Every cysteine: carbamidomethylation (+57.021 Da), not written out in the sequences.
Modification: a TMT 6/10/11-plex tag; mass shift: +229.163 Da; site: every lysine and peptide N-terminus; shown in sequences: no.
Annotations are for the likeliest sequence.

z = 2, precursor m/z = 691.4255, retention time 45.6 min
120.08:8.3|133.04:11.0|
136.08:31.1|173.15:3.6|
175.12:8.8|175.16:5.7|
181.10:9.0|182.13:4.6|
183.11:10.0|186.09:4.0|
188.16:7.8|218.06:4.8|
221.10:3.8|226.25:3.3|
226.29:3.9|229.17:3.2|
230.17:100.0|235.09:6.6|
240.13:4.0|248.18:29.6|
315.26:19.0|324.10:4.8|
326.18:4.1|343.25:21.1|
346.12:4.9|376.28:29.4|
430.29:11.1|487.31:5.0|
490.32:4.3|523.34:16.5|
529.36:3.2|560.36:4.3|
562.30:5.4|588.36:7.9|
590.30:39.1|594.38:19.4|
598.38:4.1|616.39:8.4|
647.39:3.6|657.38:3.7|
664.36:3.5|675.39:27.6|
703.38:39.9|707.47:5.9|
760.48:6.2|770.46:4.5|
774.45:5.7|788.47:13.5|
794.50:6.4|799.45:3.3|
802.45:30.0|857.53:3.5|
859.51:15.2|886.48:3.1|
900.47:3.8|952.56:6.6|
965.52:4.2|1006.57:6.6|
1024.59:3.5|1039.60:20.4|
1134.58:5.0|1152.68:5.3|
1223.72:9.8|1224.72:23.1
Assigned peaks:
- 376.28: y1 +K
- 523.34: y2 +F
- 594.38: y3 +A
- 707.47: y4 +I
- 794.50: y5 +S
- 952.56: y7 +GT
- 1039.60: y8 +S
- 343.25: b1 +I
- 430.29: b2 +S
- 487.31: b3 +G
- 588.36: b4 +T
- 675.39: b5 +S
- 788.47: b6 +I
- 859.51: b7 +A
- 1006.57: b8 +F
- 657.38: b5-H2O
- 770.46: b6-H2O
- 315.26: a1
- 560.36: a4
- 647.39: a5
- 760.48: a6
- 120.08: imm(F)
- 230.17: intact tag
Best hit: ISGTSIAFK (confident, 99%)
Modifications: only the fixed ones
Elemental formula: C58[13C]8H110N12[15N]2O17
Precursor mass error: -1.3 ppm
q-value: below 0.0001

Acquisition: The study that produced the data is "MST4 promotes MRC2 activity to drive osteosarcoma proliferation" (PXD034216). Species sampled: Homo sapiens. Recorded for this sample: strain: SaOS-2; material: osteosarcoma cells; tmt mix: MST4 overexpression and empty vector control, three replicates each. Digestion enzyme: trypsin. Run on Orbitrap Fusion, fragmented with HCD.